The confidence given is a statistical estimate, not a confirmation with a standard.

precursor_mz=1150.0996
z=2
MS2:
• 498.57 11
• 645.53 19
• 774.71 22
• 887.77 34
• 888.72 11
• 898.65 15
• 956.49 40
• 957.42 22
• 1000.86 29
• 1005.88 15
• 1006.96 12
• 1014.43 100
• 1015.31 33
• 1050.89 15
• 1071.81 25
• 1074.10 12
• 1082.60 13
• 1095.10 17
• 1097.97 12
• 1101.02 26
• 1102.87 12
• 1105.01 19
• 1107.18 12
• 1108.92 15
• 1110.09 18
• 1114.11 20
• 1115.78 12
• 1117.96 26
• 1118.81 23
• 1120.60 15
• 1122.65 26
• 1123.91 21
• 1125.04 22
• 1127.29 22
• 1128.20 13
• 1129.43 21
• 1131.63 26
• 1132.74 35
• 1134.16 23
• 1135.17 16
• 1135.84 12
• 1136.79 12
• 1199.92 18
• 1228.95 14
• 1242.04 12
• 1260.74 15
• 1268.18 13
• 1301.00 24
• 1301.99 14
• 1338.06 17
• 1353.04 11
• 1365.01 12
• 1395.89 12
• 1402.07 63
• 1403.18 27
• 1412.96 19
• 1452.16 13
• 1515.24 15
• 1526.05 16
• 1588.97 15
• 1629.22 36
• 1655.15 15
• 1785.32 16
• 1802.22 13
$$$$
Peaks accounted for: 498.57 y4+; 645.53 y5+; 774.71 y6+; 887.77 y7+; 1000.86 y8+; 1071.81 y9+; 1199.92 y10+; 1301.00 y11+; 1402.07 y12+; 1515.24 y13+; 1629.22 y14+; 1785.32 y16+; 1050.89 y19++; 898.65 b9+; 1228.95 b12+; 1412.96 b14+; 1526.05 b15+; 1655.15 b16+; 1802.22 b17+; 1395.89 b14-NH3+; 888.72 y7+ iso1; 1301.99 y11+ iso1; 1403.18 y12+ iso1
First choice: AQGEEGVNITTQALLEM[Oxidation]PLLR
Certainty: 99%
Chemical formula: C98H167N27O34S; Theoretical neutral mass: 2298.1889 Da; Precursor mass error: -1.9 ppm; Explained intensity: 37%; Residues the ladder does not order: A1-Q2, G3-E5, G6-V7, P18-R21

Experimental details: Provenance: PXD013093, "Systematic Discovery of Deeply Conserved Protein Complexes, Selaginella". This one is from Selaginella moellendorffii. Sample conditions: run type: fraction series; material: green tissue; extract: native protein extract, size exclusion chromatography; fraction: SEC fraction 23. The proteins were cleaved with trypsin. Run on Orbitrap Fusion Lumos. Fragments were measured at unit resolution, so match them within 0.5 m/z.